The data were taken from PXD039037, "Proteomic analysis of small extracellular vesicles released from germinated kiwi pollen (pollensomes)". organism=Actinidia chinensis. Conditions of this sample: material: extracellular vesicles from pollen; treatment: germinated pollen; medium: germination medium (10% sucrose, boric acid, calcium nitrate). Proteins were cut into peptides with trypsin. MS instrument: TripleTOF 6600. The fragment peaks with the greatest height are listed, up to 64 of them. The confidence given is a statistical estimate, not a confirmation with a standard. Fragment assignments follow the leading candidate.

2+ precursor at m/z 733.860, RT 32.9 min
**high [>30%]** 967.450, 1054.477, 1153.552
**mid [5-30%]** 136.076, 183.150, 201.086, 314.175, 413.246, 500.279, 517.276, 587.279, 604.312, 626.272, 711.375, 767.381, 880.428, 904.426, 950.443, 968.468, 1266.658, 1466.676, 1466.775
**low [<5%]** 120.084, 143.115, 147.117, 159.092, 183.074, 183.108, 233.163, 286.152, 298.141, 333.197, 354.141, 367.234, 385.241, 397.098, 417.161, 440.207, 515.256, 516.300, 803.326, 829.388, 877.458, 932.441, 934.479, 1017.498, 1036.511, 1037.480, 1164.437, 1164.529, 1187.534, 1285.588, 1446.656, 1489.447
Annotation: 333.20 = y2+; 517.28 = y4+; 604.31 = y5+; 880.43 = y7+; 967.45 = y8+; 1054.48 = y9+; 1153.55 = y10+; 1266.66 = y11+; 201.09 = b2+; 314.18 = b3+; 413.25 = b4+; 500.28 = b5+; 950.44 = b9+; 587.28 = y5-NH3+; 1037.48 = y9-NH3+; 183.07 = b2-H2O+; 932.44 = b9-H2O+; 120.08 = Imm-F; 159.09 = Imm-W
Match: EAIVSSFESPSWK, 99%
Molecular formula: C67H99N15O22; Theoretical neutral mass: 1465.7089 Da; Explained intensity: 69%; Backbone bonds with an ion: 8 of 12; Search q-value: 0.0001; Protein: Proteasome activator subunit like (CEY00_Acc26002, A0A2R6PQA5); Position in protein: 697-709; Neutral mass: 1465.705 Da; Order not fixed by the main ion series: E1-A2, F7-E8, P10-S11, W12-K13